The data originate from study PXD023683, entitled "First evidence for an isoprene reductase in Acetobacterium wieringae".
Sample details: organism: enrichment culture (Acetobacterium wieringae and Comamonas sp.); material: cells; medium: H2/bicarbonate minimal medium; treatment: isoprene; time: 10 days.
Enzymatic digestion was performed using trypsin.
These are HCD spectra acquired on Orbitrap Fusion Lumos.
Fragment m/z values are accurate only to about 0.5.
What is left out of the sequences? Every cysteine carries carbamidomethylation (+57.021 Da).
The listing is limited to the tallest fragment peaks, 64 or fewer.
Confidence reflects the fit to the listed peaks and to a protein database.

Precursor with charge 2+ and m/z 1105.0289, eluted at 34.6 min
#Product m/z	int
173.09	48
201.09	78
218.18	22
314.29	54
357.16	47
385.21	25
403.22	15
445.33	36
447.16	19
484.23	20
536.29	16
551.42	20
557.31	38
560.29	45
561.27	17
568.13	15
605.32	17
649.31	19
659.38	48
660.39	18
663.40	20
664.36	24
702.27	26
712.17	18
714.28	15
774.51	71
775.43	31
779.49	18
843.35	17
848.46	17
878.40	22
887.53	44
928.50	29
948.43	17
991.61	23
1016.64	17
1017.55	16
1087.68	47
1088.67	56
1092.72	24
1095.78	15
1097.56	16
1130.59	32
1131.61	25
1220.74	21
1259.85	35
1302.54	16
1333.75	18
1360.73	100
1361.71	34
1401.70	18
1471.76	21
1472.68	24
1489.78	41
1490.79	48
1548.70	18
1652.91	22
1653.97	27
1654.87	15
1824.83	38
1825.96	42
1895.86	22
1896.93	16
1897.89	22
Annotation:
218.18  y2 +AK
445.33  y4 +NL
560.29  y5 +D
659.38  y6 +V
774.51  y7 +D
887.53  y8 +I
1016.64  y9 +E
1130.59  y10 +N
1259.85  y11 +E
1360.73  y12 +T
1489.78  y13 +E
1652.91  y14 +Y
1824.83  y16 +GD
1895.86  y17 +A
948.43  y17++
201.09  b2 +TV
314.29  b3 +L
385.21  b4 +A
557.31  b6 +GD
1471.76  y13-H2O
1472.68  y13-NH3
702.27  b7-H2O
173.09  a2
561.27  y5 isotope
660.39  y6 isotope
775.43  y7 isotope
1131.61  y10 isotope
1361.71  y12 isotope
1490.79  y13 isotope
1653.97  y14 isotope
1825.96  y16 isotope
1896.93  y17 isotope
Possible peptides:
#1 TVLAGDYETENEIDVDNLAK (99%)
Modifications: none | Error: -0.1 ppm | Share of listed intensity explained: 63% | Precursor neutral mass: 2208.043 Da | Order not shown by the fragments: T1-V2, G5-D6, N17-L18, A19-K20